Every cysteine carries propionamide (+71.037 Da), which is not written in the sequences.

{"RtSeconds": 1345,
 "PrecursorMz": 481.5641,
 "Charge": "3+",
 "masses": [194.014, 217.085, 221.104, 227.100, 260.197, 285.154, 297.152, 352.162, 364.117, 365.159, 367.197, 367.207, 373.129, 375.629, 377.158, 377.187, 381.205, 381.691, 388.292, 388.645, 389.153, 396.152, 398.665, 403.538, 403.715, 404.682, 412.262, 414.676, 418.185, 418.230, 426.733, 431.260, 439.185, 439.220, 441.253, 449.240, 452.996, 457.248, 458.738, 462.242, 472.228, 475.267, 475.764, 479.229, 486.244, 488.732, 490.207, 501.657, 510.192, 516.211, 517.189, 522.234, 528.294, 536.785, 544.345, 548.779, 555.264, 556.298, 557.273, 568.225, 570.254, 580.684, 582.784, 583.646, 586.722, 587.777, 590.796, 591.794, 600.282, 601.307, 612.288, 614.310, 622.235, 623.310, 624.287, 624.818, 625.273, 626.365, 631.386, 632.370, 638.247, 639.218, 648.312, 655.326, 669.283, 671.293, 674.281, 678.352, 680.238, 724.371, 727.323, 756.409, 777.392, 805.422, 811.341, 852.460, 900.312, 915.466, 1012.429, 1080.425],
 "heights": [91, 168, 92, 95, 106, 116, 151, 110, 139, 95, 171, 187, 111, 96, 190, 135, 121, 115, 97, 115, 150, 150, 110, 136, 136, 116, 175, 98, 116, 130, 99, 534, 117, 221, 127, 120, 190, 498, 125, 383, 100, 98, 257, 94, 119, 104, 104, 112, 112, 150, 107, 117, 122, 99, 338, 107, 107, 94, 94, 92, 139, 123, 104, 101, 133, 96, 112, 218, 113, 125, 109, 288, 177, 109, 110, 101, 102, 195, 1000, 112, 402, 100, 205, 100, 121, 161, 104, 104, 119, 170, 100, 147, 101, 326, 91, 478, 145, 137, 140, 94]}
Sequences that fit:
1) DEQHQCSLGNLK [0.99]
Modifications: only the fixed ones
Formula: C58H95N19O22S
Calculated mass: 1441.6620 Da
Matched intensity: 25%
Protein match: Extended synaptotagmin-2 (ESYT2, A0FGR8)
Residues: 606-617
Protein's organism: Homo sapiens
Precursor neutral mass: 1441.670 Da
Interpreted peaks:
- y2, 260.20
- y4, 431.26
- y5, 544.35
- y6, 631.39
- y7, 805.42
- b3, 373.13
- b4, 510.19
- b5, 638.25
- b8, 1012.43
- y8-18, 915.47
- y8-17^2+, 458.74
- y10-18^2+, 590.80
- y11-18^2+, 655.33
- a2, 217.09
- LGN internal, 285.15
- QHQC internal, 568.23

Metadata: Species sampled: Homo sapiens. Sample conditions: material: cerebral cortex; clinical group: Alzheimer disease; extract: sarkosyl-insoluble fraction. enzyme=trypsin. Instrument | timsTOF Pro.